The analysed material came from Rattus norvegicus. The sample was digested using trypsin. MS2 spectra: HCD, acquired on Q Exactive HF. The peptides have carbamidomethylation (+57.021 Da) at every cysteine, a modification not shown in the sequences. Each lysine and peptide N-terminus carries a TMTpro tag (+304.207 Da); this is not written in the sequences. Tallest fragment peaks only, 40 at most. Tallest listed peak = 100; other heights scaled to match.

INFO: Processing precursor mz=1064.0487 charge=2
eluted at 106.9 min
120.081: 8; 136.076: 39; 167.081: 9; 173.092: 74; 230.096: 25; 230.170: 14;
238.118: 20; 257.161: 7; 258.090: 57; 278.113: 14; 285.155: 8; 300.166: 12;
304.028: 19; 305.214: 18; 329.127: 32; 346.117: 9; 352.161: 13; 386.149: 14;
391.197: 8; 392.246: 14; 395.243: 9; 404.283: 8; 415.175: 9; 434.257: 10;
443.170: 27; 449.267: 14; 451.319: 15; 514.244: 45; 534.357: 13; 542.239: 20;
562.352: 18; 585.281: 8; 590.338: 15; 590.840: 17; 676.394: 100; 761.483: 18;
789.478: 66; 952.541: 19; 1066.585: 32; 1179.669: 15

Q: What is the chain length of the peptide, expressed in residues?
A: 18 amino acid residues.

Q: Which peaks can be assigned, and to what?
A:
* 173.09 = y2 +PG
* 392.25 = b1 +S
* 449.27 = b2 +G
* 562.35 = b3 +L
* 676.39 = b4 +N
* 789.48 = b5 +I
* 952.54 = b6 +Y
* 1066.59 = b7 +N
* 1179.67 = b8 +L
* 534.36 = a3
* 761.48 = a5
* 230.10 = int(PC-CO)
* 258.09 = int(PC)
* 278.11 = int(YN)
* 285.16 = int(GLN)
* 329.13 = int(APC)
* 346.12 = int(CAGG)
* 386.15 = int(PCAG)
* 391.20 = int(NIY)
* 443.17 = int(PCAGG)
* 542.24 = int(PCAGGV)
* 136.08 = imm Y
* 305.21 = cleaved tag

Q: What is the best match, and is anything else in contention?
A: SGLNIYNLYAPCAGGVPG - confident